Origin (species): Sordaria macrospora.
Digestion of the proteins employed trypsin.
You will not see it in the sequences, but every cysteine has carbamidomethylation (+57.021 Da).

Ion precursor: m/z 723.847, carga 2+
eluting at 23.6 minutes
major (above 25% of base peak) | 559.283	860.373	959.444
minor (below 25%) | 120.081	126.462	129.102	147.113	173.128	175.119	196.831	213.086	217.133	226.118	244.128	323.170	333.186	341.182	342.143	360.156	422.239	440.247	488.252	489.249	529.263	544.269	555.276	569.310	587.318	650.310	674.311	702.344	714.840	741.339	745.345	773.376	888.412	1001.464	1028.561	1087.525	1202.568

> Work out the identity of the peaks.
{"175.119": "y1", "333.186": "y3", "559.283": "y5", "674.311": "y6", "745.345": "y7", "860.373": "y8", "959.444": "y9", "1087.525": "y10", "544.269": "y10^2", "1202.568": "y11", "650.310": "y12^2", "360.156": "b3", "488.252": "b4", "587.318": "b5", "702.344": "b6", "773.376": "b7", "888.412": "b8", "342.143": "b3-H2O", "569.310": "b5-H2O", "217.133": "a2", "714.840": "prec-H2O^2", "213.086": "int. PD", "244.128": "int. DK", "341.182": "int. PDK", "440.247": "int. PDKV", "555.276": "int. PDKVD", "120.081": "immonium F"}

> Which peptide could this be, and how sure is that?
FPDKVDADPEGTR, very strong, 99%